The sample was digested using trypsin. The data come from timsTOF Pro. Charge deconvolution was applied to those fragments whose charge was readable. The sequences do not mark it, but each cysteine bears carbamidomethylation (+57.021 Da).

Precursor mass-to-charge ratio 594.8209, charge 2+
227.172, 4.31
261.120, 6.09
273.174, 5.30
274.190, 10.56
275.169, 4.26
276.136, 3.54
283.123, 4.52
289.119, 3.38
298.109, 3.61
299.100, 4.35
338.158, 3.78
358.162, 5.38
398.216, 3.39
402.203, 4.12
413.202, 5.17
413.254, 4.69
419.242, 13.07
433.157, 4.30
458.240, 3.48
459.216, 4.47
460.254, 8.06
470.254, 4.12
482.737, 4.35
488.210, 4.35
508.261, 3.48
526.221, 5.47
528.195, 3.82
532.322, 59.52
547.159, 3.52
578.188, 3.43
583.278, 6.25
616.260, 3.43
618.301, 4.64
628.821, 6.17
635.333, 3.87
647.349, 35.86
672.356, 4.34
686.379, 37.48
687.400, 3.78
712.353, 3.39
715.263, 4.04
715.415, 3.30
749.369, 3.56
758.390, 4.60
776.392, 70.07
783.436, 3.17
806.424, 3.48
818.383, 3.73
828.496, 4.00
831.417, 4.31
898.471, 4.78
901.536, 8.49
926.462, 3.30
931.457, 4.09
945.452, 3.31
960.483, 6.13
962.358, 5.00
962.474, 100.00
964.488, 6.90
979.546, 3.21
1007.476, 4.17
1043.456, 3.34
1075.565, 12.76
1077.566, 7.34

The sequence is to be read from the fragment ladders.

The 2+ precursor at m/z 594.8209 corresponds to a neutral mass of 1187.627 Da.

Reading from the C-terminal end, the y series starts at water plus a proton (19.018):
y? 419.242: +400.224 = a gap, left open
y? 532.322: +113.080 = L/I
y? 647.349: +115.027 = D
y? 776.392: +129.043 = E
y? 962.474: +186.082 = W
y? 1075.565: +113.091 = L/I
Last y ion to MH+: 113.07 = L/I

Beginning at a proton (1.007), read the b ions from the N-terminus:
b2 227.172: +226.165 = tentatively L/I + L/I
b3 413.254: +186.082 = W

These steps get as far as LLWEDL[400.224 Da], leaving the gaps open. Read L as L or I.

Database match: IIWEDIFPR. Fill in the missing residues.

FPR weighs 400.222, for the gap of 400.224.
Peptide mass: 1187.634 Da (calculated).

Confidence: 0.99
Labelled peaks:
227.172,b2
358.162,int EDI
413.254,b3
419.242,y3
532.322,y4
647.349,y5
758.390,y6-H2O
776.392,y6
945.452,y7-NH3
962.474,y7
1075.565,y8